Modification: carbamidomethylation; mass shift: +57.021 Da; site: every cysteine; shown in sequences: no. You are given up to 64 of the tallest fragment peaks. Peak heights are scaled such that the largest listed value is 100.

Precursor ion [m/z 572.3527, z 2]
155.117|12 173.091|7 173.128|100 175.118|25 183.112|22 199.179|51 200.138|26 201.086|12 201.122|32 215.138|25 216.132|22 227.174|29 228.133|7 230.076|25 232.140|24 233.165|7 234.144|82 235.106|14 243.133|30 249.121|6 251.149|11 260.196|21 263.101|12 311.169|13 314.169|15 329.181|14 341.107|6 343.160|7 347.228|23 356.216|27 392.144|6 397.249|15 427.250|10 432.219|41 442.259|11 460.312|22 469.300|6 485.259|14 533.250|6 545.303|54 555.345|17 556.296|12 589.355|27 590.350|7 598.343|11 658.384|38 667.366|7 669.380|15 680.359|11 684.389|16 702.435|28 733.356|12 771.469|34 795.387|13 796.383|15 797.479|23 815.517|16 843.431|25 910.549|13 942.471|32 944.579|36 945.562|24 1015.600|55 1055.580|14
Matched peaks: 234.144 y2 | 347.228 y3 | 460.312 y4 | 589.355 y5 | 702.435 y6 | 815.517 y7 | 944.579 y8 | 1015.600 y9 | 200.138 b2 | 329.181 b3 | 442.259 b4 | 555.345 b5 | 684.389 b6 | 797.479 b7 | 910.549 b8 | 216.132 y2-H2O | 183.112 b2-NH3 | 311.169 b3-H2O | 667.366 b6-NH3 | 314.169 internal-AEL | 356.216 internal-ELI | 427.250 internal-AELI | 469.300 internal-LIEL | 485.259 internal-ELIE
Best match: KAELIELLSK (firm)
Mods: none; Molecular formula: C52H94N12O16; Calculated mass: 1142.6911 Da; Share of listed intensity explained: 39%; Cleavages seen: 8 of 9; Observed mass: 1142.691 Da

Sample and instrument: Enzymatic digestion was performed using trypsin. Instrument used: Q Exactive.